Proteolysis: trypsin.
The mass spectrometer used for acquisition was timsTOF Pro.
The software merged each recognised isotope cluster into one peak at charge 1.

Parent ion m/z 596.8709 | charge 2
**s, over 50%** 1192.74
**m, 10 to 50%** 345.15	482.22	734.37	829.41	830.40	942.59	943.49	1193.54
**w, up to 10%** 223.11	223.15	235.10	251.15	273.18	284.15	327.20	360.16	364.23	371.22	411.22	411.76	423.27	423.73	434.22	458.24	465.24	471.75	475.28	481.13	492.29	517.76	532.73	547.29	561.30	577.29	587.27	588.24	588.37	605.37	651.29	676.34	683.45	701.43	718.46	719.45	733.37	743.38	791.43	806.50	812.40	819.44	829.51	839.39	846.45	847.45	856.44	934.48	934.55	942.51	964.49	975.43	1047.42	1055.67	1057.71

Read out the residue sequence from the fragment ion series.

Precursor (2+) at m/z 596.8709: neutral mass 1191.727 Da.

Beginning at water plus a proton (19.018), read the y ions from the C-terminus:
y(n) 475.28: +456.26 = unidentified residues
y(n) 588.37: +113.09 = L/I
y(n) 829.51: +241.14 = a gap that may be L/I + Q (this step gives no order)
y(n) 942.59: +113.08 = L/I
y(n) 1055.67: +113.08 = L/I
The last y ion falls 137.06 short of MH+, which corresponds to H

Stepping through the b ions from the N-terminus, beginning from a proton (1.007):
b2 251.15: +250.14 = a gap that may be H + L/I (this step gives no order)
b3 364.23: +113.08 = L/I
b4 492.29: +128.06 = Q
b5 605.37: +113.08 = L/I
b6 718.46: +113.09 = L/I
Delta (MH+ - H2O - last b): 456.26 = unidentified residues

So far the sequence reads HLLQLL<gap 456.26>, with masses in place of the unread parts. Leu and Ile weigh the same, so both are written L.

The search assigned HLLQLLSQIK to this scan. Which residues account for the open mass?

SQIK accounts for the 456.26 gap (calc. 456.270).
The peptide's calculated mass is 1191.734 Da.

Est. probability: 0.99
Explained peaks: {"475.28": "y4", "588.37": "y5", "829.51": "y7", "942.59": "y8", "1055.67": "y9", "251.15": "b2", "364.23": "b3", "492.29": "b4", "605.37": "b5", "718.46": "b6", "371.22": "y3-17", "683.45": "y6-18", "701.43": "b6-17", "223.15": "a2", "1192.74": "parent"}